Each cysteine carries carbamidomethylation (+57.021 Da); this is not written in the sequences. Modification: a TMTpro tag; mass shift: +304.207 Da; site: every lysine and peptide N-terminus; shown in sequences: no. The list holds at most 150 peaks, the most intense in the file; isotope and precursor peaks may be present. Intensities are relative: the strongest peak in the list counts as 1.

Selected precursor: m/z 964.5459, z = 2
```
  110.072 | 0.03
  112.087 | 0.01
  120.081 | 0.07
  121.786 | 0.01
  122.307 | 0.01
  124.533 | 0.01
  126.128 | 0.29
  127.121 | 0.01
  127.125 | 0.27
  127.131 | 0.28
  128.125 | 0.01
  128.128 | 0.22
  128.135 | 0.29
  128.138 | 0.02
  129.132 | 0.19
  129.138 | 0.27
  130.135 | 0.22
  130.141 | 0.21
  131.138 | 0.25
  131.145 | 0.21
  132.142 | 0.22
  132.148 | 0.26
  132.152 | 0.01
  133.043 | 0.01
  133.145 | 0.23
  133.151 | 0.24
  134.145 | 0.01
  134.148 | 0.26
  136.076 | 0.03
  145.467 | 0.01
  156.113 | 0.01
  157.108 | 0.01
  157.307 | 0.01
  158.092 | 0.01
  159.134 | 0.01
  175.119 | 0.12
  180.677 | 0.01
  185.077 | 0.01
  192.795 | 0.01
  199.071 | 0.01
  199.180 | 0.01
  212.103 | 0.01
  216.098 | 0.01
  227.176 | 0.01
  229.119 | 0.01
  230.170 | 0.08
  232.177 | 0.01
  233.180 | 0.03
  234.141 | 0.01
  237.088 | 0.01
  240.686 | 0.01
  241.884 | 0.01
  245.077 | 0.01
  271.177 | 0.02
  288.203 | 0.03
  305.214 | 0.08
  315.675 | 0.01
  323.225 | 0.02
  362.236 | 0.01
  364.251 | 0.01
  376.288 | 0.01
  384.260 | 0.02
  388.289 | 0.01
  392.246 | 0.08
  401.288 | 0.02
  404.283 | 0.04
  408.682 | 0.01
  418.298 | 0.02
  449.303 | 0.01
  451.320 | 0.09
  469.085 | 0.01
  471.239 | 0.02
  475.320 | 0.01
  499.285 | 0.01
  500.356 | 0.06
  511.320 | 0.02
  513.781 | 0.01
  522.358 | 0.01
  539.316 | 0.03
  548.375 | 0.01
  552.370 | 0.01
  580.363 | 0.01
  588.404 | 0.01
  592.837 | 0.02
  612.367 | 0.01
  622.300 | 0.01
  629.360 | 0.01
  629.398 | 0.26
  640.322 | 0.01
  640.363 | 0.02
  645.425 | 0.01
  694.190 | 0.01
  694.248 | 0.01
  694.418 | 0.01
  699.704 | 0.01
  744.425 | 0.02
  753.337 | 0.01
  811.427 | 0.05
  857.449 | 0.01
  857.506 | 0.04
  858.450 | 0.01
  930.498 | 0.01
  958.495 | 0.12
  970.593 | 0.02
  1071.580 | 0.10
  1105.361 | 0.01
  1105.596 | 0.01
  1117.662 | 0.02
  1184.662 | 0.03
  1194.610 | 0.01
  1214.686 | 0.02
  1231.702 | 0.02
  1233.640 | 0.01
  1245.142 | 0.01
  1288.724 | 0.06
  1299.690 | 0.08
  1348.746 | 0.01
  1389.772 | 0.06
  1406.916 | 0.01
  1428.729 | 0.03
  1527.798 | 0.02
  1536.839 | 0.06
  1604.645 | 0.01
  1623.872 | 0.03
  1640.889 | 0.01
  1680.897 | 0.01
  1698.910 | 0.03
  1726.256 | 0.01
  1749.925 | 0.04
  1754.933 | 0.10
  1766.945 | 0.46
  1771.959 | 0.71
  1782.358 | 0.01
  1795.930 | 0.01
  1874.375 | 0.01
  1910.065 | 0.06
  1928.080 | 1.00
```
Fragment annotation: 175.119 -> y1, 288.203 -> y2, 401.288 -> y3, 500.356 -> y4, 629.398 -> y5, 744.425 -> y6, 857.506 -> y7, 970.593 -> y8, 1117.662 -> y9, 1231.702 -> y10, 1288.724 -> y11, 1389.772 -> y12, 1536.839 -> y13, 392.246 -> b1, 539.316 -> b2, 640.363 -> b3, 811.427 -> b5, 958.495 -> b6, 1071.580 -> b7, 1184.662 -> b8, 1299.690 -> b9, 1428.729 -> b10, 1527.798 -> b11, 1640.889 -> b12, 157.108 -> y1-H2O, 158.092 -> y1-NH3, 271.177 -> y2-NH3, 384.260 -> y3-NH3, 1214.686 -> y10-NH3, 1623.872 -> b12-NH3, 364.251 -> a1, 511.320 -> a2, 612.367 -> a3, 930.498 -> a6, 1928.080 -> parent, 112.087 -> imm. R-NH3, 120.081 -> imm. F, 305.214 -> intact tag, 126.128 -> reporter, 127.121 -> reporter, 127.125 -> reporter, 127.131 -> reporter, 128.125 -> reporter, 128.128 -> reporter, 128.135 -> reporter, 128.138 -> reporter, 129.132 -> reporter, 129.138 -> reporter, 130.135 -> reporter, 130.141 -> reporter, 131.138 -> reporter, 131.145 -> reporter, 132.142 -> reporter, 132.148 -> reporter, 132.152 -> reporter, 133.145 -> reporter, 133.151 -> reporter, 134.145 -> reporter, 134.148 -> reporter
Ranked matches:
1. SFTGNFIIDEVLLR (very high)
Molecular formula: C83[13C]7H143N19[15N]2O25
Mass error: +1.7 ppm
Share of listed intensity explained: 74%
Bonds covered: 13 of 13
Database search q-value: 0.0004
Taxon: Python bivittatus
Residues the ladder does not order: none

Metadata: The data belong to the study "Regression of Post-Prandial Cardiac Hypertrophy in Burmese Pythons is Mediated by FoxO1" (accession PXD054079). Species: Python bivittatus. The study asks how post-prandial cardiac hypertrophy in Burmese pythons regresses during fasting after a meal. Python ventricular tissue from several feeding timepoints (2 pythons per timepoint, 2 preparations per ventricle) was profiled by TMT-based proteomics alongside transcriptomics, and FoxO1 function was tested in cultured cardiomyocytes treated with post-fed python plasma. Sample details: material: heart ventricle tissue; mixed: pooled feeding timepoints (TMT multiplex). Digestion of the proteins employed trypsin. MS instrument: Q Exactive HF-X. These are deconvoluted peaks, so an ion of higher charge, the precursor included, can appear at its 1+ m/z.